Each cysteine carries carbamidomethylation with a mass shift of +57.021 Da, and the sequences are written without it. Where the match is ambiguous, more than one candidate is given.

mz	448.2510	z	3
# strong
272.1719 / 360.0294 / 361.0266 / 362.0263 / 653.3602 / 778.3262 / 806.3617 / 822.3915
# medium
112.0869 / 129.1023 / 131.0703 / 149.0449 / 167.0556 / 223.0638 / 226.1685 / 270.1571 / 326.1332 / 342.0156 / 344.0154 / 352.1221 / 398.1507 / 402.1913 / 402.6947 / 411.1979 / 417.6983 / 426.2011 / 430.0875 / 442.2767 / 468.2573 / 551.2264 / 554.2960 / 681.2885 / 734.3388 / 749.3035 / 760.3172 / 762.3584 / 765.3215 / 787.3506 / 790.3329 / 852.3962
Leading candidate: KPQAEVIEPGFK
Chance of being right: 60%
Other contenders: anything else (confidence 40%)
Neutral mass: 1341.731 Da
Identified fragments: 129.1023 y(1)-H2O; 554.2960 b(5); 653.3602 b(6)

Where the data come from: The enzyme used for digestion was trypsin. Recorded on Orbitrap Fusion. Multiply charged fragments may be listed at their singly charged m/z, since the data were charge-deconvoluted.